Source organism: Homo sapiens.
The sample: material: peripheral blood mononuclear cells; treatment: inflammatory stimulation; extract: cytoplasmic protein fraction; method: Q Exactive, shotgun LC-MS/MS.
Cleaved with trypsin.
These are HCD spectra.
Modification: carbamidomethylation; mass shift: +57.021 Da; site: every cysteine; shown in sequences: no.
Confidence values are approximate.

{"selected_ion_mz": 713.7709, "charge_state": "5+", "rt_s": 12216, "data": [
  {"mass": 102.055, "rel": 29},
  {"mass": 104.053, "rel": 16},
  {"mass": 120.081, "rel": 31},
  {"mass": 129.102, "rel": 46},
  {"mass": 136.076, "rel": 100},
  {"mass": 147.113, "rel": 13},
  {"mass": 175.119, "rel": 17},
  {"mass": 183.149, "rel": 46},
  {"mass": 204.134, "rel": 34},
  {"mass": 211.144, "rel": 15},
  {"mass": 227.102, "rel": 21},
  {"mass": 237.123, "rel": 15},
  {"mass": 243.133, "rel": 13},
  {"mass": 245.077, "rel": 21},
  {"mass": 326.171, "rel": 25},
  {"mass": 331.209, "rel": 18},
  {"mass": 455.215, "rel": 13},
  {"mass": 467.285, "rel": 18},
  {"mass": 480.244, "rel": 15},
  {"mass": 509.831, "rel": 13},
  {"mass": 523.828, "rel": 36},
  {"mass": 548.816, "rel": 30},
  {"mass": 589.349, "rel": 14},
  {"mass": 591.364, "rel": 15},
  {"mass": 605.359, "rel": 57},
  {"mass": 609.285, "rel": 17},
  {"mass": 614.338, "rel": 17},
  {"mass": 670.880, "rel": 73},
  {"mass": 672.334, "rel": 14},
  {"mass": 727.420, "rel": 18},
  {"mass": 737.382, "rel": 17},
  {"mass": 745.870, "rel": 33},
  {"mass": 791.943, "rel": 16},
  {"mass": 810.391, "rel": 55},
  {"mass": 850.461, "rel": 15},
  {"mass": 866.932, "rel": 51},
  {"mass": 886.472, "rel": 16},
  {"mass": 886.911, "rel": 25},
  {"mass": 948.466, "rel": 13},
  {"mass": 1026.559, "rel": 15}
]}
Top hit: LRKHGLEVIYMIEPIDEYCVQQLKEFEGK, probability 90%
Monoisotopic mass: 3563.8156 Da; Explained intensity: 68%; Protein match: Heat shock protein HSP 90-alpha (HSP90AA1, P07900); Protein's organism: Homo sapiens; Observed mass: 3563.818 Da; Order not fixed by the main ion series: L1-V8, P14-I15, D16-Q22, F26-E27
Labelled peaks: y1 = 147.113, y2 = 204.134, y4 = 480.244, y5 = 609.285, y6 = 737.382, y7 = 850.461, y14++ = 886.911, b8++ = 467.285, b9++ = 523.828, b10++ = 605.359, b11++ = 670.880, b12++ = 727.420, b13++ = 791.943, y1-H2O = 129.102, int(PI-CO) = 183.149, int(PI) = 211.144, int(EP) = 227.102, int(LE) = 243.133, int(DE) = 245.077, int(PID) = 326.171, int(EPID) = 455.215, imm E = 102.055, imm M = 104.053, imm F = 120.081, imm Y = 136.076